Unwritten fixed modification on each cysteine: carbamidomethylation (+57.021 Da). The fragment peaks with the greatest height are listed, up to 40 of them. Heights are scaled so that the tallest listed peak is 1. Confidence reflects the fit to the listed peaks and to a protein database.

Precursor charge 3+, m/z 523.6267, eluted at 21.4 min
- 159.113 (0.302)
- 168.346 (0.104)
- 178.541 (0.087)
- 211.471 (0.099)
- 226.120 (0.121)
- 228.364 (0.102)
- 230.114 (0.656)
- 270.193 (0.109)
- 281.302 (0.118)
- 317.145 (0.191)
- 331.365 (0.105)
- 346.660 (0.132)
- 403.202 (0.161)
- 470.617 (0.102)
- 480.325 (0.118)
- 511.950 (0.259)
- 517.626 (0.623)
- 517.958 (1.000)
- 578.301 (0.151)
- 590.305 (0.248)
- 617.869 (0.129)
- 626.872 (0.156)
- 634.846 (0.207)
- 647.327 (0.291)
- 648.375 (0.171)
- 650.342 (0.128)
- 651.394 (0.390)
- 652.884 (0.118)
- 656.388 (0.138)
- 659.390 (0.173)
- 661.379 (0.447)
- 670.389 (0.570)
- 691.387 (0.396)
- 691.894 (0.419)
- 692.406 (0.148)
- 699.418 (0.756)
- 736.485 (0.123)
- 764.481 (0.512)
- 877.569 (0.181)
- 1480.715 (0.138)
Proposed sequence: LRPAVGGIIHTHSPN - 85%; anything else - 15%
Modified residues: none
Molecular formula: C69H113N23O19
Monoisotopic mass: 1567.8583 Da
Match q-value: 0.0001
Protein: L-ribulose-5-phosphate 4-epimerase UlaF (ulaF, A0A0D8FSC0)
Position in protein: 85-99
Taxon: Ferrimicrobium acidiphilum
Precursor neutral mass: 1567.858 Da
Peptide ends: one end was not made by the enzyme
Residues the ladder does not order: L1-R2, P3-G7, H10-H12, P14-N15
Fragment assignments: 230.114 y2, 317.145 y3, 346.660 y6++, 403.202 y7++, 650.342 y13++, 270.193 b2, 651.394 b7, 764.481 b8, 877.569 b9, 626.872 b12++, 670.389 b13++, 617.869 b12-H2O++, 661.379 b13-H2O++, 736.485 a8, 517.626 p-H2O+++, 517.958 p-NH3+++

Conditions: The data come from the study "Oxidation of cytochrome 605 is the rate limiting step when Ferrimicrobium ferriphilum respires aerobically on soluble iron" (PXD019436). The sample is from Ferrimicrobium acidiphilum DSM 19497. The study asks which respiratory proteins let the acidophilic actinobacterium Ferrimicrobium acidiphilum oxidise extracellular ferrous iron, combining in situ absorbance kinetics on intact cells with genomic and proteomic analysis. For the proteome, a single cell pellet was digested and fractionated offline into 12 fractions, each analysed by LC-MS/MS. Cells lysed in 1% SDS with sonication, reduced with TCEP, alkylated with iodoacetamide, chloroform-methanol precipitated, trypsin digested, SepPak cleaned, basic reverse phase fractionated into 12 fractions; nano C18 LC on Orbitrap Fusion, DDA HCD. Sample conditions: strain: DSM 19497; material: cells. For digestion, trypsin was used. For these measurements the instrument was Orbitrap Fusion and fragmentation was done by HCD.